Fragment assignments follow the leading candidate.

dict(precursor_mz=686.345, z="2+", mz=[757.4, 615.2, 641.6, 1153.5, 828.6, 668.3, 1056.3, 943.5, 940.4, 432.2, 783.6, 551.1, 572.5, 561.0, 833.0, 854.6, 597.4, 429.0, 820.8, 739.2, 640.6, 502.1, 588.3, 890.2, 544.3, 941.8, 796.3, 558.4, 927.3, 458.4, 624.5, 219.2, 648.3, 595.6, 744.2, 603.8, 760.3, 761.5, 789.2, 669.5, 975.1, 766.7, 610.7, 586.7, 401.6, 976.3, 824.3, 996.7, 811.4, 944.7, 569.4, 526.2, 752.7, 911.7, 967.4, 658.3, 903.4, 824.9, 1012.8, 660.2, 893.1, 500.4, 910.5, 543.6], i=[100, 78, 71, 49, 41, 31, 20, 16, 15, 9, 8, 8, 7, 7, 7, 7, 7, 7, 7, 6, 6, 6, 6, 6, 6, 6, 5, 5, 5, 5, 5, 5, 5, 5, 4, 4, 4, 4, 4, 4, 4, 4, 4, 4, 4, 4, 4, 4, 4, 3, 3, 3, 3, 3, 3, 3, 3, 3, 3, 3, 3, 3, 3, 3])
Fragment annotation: 219.2: y2, 432.2: y4, 526.2: b5-H2O, 615.2: b6, 660.2: y6, 757.4: y7, 828.6: y8, 940.4: b9, 943.5: y9, 944.7: y9 13C, 1056.3: y10, 1153.5: b11
Top hit: ALMIDAPVENVEA, very strong
Mods: none
Molecular formula: C59H98N14O21S
Share of listed intensity explained: 50%
Cleavages seen: 7 of 12
Residues whose order the peaks leave open: A1-M3, V8-E9, N10-V11, E12-A13

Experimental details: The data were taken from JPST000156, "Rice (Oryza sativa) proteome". The specimen is from Oryza sativa. Recorded for this sample: material: undifferentiated cultured cells; extract: tryptic digest. The protease here was trypsin. Instrument = LTQ Orbitrap. Fragment m/z values are accurate only to about 0.5.